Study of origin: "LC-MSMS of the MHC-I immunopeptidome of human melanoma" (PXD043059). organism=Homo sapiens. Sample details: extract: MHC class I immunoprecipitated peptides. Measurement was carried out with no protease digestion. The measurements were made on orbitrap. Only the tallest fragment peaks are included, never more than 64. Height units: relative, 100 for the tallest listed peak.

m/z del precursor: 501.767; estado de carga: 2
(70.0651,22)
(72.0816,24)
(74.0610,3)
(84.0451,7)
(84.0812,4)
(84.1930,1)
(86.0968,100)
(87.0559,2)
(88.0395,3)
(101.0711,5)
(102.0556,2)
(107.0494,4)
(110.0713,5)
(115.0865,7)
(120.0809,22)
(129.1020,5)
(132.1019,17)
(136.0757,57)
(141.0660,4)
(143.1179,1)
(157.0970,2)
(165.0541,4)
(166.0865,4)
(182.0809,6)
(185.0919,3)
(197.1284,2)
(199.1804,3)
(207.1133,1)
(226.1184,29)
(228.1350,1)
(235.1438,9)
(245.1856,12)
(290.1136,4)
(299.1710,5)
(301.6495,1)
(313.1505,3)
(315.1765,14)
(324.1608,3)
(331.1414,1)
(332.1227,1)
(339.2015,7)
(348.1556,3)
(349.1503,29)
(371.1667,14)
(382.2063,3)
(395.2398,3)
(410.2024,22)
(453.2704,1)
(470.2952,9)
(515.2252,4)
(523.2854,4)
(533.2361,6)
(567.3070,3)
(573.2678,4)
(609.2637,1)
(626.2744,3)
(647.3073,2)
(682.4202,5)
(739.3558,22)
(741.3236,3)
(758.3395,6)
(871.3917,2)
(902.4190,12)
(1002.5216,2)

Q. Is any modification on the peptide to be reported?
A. No, there is none to report.

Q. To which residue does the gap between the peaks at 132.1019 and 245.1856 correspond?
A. Observed difference: 113.0837. Matching residue: leucine or isoleucine (L/I). Residue mass: 113.0841.

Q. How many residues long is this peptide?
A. Residue count: 9.

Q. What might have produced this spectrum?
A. NAYPSPQLL (95%)

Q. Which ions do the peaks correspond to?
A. 86.0968: L/I immonium, 136.0757: Y immonium, 226.1184: int(PQ), 349.1503: b3+, 70.0651: P immonium, 410.2024: int(PSPQ), 132.1019: y1+, 245.1856: y2+, 470.2952: y4+, 84.0451: Q-NH3 immonium, 339.2015: int(PQL), 758.3395: b7+, 533.2361: b5+, 101.0711: Q immonium, 515.2252: b5-H2O+, 523.2854: int(PSPQL), 185.0919: int(PS), 741.3236: b7-NH3+, 313.1505: int(SPQ), 348.1556: int(YPS), 1002.5216: prec+, 157.0970: int(PS-CO), 87.0559: a1+, 332.1227: b3-NH3+, 331.1414: b3-H2O+, 453.2704: y4-NH3+

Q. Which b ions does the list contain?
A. b3, b5 and b7.

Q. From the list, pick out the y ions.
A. y1, y2 and y4.